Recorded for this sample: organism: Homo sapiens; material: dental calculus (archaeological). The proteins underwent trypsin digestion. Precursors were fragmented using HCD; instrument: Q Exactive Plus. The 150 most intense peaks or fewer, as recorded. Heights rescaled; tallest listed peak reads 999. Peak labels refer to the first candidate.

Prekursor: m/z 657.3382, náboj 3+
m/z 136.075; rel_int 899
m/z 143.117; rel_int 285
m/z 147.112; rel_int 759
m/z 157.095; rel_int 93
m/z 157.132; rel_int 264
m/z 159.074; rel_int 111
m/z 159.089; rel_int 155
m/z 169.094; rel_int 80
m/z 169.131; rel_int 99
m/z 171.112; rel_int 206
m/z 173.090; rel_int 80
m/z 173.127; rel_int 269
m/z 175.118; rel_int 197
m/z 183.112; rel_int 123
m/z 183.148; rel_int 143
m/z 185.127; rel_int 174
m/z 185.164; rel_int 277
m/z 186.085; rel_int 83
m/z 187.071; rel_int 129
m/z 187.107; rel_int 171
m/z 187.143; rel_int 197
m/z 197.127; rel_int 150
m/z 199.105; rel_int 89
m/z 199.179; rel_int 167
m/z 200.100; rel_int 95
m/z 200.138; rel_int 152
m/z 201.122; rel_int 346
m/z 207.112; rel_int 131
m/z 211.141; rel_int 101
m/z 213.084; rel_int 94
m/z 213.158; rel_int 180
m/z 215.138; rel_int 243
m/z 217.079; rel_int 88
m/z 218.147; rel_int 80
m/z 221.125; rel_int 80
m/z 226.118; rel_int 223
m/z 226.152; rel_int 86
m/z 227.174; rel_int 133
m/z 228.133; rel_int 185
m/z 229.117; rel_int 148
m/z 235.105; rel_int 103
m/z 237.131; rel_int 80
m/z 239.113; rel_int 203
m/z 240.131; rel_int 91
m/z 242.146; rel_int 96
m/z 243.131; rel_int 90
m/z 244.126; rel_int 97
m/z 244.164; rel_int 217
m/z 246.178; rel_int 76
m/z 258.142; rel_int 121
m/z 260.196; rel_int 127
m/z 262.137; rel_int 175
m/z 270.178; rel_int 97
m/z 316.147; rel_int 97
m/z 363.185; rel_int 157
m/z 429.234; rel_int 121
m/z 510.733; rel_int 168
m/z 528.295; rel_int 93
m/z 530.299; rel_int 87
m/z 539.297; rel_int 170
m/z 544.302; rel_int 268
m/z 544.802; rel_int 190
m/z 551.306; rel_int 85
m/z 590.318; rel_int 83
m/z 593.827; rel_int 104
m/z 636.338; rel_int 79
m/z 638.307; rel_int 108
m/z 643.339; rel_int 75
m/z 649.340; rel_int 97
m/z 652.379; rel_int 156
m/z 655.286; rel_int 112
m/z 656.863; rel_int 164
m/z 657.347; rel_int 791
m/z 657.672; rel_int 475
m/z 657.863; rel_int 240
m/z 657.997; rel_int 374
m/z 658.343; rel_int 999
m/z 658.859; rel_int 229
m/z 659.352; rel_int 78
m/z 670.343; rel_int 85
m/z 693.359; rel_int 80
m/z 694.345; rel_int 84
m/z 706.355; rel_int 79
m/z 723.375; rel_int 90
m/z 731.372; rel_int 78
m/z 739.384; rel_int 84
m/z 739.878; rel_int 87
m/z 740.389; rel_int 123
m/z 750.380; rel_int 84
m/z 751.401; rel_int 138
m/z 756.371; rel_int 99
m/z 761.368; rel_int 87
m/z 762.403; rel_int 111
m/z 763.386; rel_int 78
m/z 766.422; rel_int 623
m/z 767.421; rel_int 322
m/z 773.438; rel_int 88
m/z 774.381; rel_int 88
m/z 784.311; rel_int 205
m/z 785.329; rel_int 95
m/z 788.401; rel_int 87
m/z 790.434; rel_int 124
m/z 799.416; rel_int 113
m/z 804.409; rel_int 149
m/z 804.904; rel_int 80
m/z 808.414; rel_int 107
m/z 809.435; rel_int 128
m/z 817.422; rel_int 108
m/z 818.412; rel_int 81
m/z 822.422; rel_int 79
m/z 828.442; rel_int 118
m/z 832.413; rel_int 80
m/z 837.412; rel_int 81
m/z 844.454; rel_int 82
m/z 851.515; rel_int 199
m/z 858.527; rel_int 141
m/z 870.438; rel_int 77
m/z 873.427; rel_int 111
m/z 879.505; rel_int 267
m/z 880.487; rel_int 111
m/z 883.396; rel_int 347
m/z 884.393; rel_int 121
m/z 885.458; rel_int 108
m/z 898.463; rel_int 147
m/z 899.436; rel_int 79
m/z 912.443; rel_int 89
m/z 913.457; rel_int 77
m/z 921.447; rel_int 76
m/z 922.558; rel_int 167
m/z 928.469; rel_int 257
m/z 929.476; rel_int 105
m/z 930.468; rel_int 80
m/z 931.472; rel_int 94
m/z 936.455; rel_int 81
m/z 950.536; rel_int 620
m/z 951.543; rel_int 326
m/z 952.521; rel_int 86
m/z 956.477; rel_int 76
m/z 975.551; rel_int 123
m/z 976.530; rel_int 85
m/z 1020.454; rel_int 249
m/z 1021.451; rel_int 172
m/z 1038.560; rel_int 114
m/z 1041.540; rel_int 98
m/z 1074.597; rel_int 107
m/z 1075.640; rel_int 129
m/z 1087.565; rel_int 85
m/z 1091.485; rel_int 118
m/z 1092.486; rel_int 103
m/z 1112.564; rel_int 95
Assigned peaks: 136.075 imm Y; 147.112 y1; 173.090 y3-H2O^2+; 244.126 y2-H2O; 262.137 y2; 363.185 y3; 510.733 y8^2+; 539.297 b5; 544.302 b10^2+; 544.802 b10^2+ 13C; 593.827 b11^2+; 649.340 b12-H2O^2+; 652.379 b6; 655.286 y5; 731.372 b13-NH3^2+; 739.878 b13^2+; 766.422 b7; 767.421 b7 13C; 804.409 b14^2+; 804.904 b14^2+ 13C; 879.505 b8; 883.396 y7; 884.393 y7 13C; 912.443 b16^2+; 950.536 b9; 951.543 b9 13C; 1020.454 y8; 1021.451 y8 13C; 1091.485 y9; 1092.486 y9 13C
Rank 1: [Gln->pyro-Glu]-QRGITINIAHVEYETDK
Reliability: 0.99
Competing matches: none found
Modifications: cyclisation to pyroglutamate on the N-terminus | Theoretical neutral mass: 1968.9905 Da | Precursor mass error: +1.1 ppm | Share of listed intensity explained: 30% | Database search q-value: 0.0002 | Stretches of unproven order: Q1-T5